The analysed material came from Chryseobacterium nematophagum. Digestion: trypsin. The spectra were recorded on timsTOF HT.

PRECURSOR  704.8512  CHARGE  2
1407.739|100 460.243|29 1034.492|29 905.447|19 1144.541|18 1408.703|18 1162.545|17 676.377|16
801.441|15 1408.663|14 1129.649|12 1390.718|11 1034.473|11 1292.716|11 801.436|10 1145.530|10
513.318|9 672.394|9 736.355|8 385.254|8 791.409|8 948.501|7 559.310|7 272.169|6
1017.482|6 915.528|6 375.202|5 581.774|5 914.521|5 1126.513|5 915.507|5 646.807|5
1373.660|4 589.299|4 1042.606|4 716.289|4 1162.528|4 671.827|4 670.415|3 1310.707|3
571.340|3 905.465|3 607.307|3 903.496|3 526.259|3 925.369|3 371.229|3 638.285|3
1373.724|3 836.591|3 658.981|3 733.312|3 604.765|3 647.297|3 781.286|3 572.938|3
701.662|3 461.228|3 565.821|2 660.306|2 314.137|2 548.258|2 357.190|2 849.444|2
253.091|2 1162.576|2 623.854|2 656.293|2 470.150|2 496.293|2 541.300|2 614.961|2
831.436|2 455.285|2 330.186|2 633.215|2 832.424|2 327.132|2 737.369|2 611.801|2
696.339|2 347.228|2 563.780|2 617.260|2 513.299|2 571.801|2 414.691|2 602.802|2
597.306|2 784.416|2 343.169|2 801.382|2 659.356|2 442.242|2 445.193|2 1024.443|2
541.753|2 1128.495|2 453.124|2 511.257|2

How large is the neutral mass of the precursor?
M = (m/z − 1.00728) × 2 = 1407.688 Da.

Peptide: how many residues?
It has 11 residues.

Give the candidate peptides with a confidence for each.
VFQENDYQLPR
P(correct): 99%

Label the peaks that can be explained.
y2 (272.169), y3 (385.254), y4 (513.318), y5 (676.377), y6 (791.409), y7 (905.447), y8 (1034.492), y9 (1162.545), y9²⁺ (581.774), b3 (375.202), b6 (733.312), b8 (1024.443), y4-NH3 (496.293), y5-NH3 (659.356), y9-H2O (1144.541), y9-NH3 (1145.530), y10-NH3²⁺ (646.807), b3-H2O (357.190), b6-NH3 (716.289), parent-NH3²⁺ (696.339)
Apparently also in the isolation window: DYSKLEIVPESK, charge 2, m/z 704.37; its peaks: y4 (460.243), y5 (559.310), b5 (607.307), y6 (672.394), b6 (736.355), y7 (801.436), y8 (914.521), b8 (948.501), y9 (1042.606), y10 (1129.649), y11 (1292.716)